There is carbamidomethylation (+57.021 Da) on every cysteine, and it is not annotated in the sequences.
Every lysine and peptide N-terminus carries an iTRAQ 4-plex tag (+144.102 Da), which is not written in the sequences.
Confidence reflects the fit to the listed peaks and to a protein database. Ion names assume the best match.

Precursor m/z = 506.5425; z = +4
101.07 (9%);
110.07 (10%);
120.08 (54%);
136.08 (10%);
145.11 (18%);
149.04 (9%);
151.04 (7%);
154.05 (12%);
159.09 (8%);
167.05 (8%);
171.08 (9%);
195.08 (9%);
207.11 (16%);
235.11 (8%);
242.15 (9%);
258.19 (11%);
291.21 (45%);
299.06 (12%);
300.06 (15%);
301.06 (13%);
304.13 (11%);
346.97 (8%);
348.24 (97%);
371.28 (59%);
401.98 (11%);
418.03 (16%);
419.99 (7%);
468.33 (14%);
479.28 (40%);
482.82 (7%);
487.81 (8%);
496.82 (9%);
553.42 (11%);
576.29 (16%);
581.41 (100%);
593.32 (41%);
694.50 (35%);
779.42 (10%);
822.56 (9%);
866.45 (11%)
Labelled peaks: {"imm Q": 101.07, "imm F": 120.08, "cleaved tag": 145.11, "internal SF-CO": 207.11, "internal SF": 235.11, "internal LQ": 242.15, "b1+": 258.19, "y1+": 291.21, "y2+": 348.24, "b2+": 371.28, "b3+": 468.33, "y3+": 479.28, "a4+": 553.42, "y4-NH3+": 576.29, "b4+": 581.41, "y4+": 593.32, "b5+": 694.50, "y6+": 779.42, "b6+": 822.56, "y7+": 866.45}
Top candidate: LLPLLQTSFSSVNMGK [almost certain, 99%]
Elemental formula: C86[13C]6H155N21[15N]2O25S
Precursor mass error: -0.9 ppm
Explained intensity: 75%
Bond coverage: 12 of 15
From protein: Mitochondria-eating protein (Spata18, Q0P557)
Position in protein: 78-93
Observed mass: 2022.141 Da
Stretches of unproven order: T7-F9, S11-V12

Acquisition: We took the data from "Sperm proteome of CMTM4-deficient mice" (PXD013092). Taxon: Mus musculus. Sample details: material: sperm; itraq mix: Cmtm4 knockout and wild type. The peptides result from digestion with trypsin. Mass spectrometer: Q Exactive.